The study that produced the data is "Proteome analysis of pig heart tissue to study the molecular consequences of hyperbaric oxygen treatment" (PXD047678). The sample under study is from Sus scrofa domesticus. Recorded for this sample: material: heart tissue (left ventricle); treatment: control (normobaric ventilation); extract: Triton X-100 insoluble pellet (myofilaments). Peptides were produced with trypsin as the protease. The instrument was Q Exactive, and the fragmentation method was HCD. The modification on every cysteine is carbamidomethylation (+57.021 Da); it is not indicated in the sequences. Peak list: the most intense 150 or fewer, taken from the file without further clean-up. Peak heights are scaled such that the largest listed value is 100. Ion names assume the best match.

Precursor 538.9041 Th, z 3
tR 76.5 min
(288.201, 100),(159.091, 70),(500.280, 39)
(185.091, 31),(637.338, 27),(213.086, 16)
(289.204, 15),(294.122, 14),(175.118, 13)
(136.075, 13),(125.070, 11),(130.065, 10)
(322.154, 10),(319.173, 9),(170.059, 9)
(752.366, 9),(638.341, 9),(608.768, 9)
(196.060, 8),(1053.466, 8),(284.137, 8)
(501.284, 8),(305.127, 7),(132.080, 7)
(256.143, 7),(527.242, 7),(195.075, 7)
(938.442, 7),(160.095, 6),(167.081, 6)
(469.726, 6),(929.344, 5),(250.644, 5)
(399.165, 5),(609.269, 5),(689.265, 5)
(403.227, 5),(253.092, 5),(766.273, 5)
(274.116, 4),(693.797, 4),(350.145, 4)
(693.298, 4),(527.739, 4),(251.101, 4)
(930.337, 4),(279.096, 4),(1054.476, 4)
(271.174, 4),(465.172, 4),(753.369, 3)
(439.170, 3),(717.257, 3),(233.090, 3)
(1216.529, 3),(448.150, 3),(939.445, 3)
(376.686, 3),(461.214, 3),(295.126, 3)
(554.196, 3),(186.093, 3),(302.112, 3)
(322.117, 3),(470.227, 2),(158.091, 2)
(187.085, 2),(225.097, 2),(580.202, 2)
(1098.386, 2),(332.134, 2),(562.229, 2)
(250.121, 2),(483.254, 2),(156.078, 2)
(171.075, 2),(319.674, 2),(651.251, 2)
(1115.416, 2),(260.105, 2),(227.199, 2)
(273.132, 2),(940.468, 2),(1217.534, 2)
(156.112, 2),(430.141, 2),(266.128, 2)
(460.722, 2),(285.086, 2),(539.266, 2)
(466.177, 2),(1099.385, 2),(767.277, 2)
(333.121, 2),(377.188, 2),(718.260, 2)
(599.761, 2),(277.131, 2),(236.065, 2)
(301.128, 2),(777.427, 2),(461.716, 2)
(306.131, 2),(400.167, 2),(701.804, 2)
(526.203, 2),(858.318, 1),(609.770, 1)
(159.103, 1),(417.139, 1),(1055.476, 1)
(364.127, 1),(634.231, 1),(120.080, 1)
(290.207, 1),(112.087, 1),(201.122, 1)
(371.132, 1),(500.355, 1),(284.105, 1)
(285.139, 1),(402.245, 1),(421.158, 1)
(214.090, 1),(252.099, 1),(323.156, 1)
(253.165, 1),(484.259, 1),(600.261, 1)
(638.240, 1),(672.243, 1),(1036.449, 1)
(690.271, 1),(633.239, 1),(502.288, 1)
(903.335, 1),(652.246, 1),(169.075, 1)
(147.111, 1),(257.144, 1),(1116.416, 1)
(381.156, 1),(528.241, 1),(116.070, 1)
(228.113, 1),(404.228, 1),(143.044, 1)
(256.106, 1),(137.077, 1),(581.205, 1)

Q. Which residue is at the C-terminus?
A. Arginine [R].

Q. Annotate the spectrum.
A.
- 175.118: y1
- 288.201: y2
- 403.227: y3
- 500.280: y4
- 250.644: y4 2+
- 637.338: y5
- 319.173: y5 2+
- 752.366: y6
- 376.686: y6 2+
- 938.442: y7
- 469.726: y7 2+
- 1053.466: y8
- 527.242: y8 2+
- 1216.529: y9
- 608.768: y9 2+
- 701.804: y10 2+
- 213.086: b2
- 399.165: b3
- 562.229: b4
- 1115.416: b8
- 158.091: y1-NH3
- 271.174: y2-NH3
- 483.254: y4-NH3
- 460.722: y7-H2O 2+
- 461.214: y7-NH3 2+
- 1036.449: y8-NH3
- 599.761: y9-H2O 2+
- 693.298: y10-NH3 2+
- 195.075: b2-H2O
- 381.156: b3-H2O
- 185.091: a2
- 225.097: int DH-CO
- 251.101: int YD-CO
- 253.092: int DH
- 256.143: int PW-CO
- 274.116: int DW-CO
- 279.096: int YD
- 284.137: int PW
- 302.112: int DW
- 322.154: int WY-CO
- 350.145: int WY
- 417.139: int DWD
- 439.170: int WDH
- 465.172: int WYD
- 554.196: int DWDH
- 580.202: int YDWD
- 651.251: int WYDW
- 112.087: imm R-NH3
- 136.075: imm Y
- 159.091: imm W
- 137.077: imm Y isotope
- 160.095: imm W isotope
- 186.093: a2 isotope
- 214.090: b2 isotope
- 257.144: int PW-CO isotope
- 285.139: int PW isotope
- 289.204: y2 isotope
- 290.207: y2 2nd isotope
- 319.674: y5 2+ isotope
- 323.156: int WY-CO isotope
- 377.188: y6 2+ isotope
- 400.167: b3 isotope
- 404.228: y3 isotope
- 461.716: y7-NH3 2+ isotope
- 466.177: int WYD isotope
- 470.227: y7 2+ isotope
- 484.259: y4-NH3 isotope
- 501.284: y4 isotope
- 502.288: y4 2nd isotope
- 527.739: y8 2+ isotope
- 528.241: y8 2+ 2nd isotope
- 581.205: int YDWD isotope
- 600.261: y9-H2O 2+ isotope
- 609.269: y9 2+ isotope
- 609.770: y9 2+ 2nd isotope
- 638.341: y5 isotope
- 693.797: y10-NH3 2+ isotope
- 753.369: y6 isotope
- 939.445: y7 isotope
- 1054.476: y8 isotope
- 1055.476: y8 2nd isotope
- 1116.416: b8 isotope
- 1217.534: y9 isotope

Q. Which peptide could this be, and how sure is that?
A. DPWYDWDHPDLR
ID confidence: 0.99
Close rivals: none

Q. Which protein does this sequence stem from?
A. NADH dehydrogenase [ubiquinone] 1 beta subcomplex subunit 8, mitochondrial (NDUFB8, F1RWL7), residues 87 to 98; number of other genes with the same peptide: 2.